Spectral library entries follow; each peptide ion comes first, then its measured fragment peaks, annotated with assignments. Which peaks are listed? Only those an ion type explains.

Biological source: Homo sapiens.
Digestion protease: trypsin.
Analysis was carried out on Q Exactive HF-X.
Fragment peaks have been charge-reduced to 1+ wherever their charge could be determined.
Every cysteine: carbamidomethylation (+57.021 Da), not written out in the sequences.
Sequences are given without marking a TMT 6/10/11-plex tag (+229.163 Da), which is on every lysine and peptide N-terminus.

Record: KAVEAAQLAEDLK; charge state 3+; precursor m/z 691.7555
• 101.071,176 (imm. Q)
• 102.055,78 (imm. E)
• 157.134,34 (int(LA-28))
• 173.093,36 (int(EA-28))
• 185.129,33 (int(LA))
• 200.103,42 (int(AQ))
• 201.088,38 (int(EA))
• 230.171,1000 (intact tag)
• 376.277,595 (y1)
• 471.351,40 (y2-18)
• 489.361,522 (y2)
• 559.435,36 (a1)
• 587.430,110 (b1)
• 604.388,193 (y3)
• 630.472,66 (a2)
• 658.466,175 (b2)
• 715.420,40 (y4-18)
• 729.540,168 (a3)
• 733.431,201 (y4)
• 757.535,187 (b3)
• 804.469,323 (y5)
• 886.578,684 (b4)
• 917.554,132 (y6)
• 929.620,118 (a5)
• 957.616,579 (b5)
• 1000.659,143 (a6)
• 1028.653,625 (b6)
• 1128.717,331 (a7)
• 1156.712,928 (b7)
• 1269.797,112 (b8)
• 1340.842,66 (b9)
ID confidence: 0.99

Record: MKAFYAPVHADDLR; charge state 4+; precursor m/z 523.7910
• 110.071,661 (imm. H)
• 120.081,254 (imm. F)
• 136.076,128 (imm. Y)
• 158.093,45 (y1-17)
• 175.119,260 (y1)
• 230.171,379 (intact tag)
• 271.177,58 (y2-17)
• 288.204,1000 (y2)
• 395.257,42 (b3^2)
• 403.231,59 (y3)
• 439.158,41 (int(HADD))
• 468.791,77 (b4^2)
• 589.295,102 (y5)
• 726.355,65 (y6)
• 761.513,35 (a3)
• 1267.735,173 (b7)
ID confidence: 0.99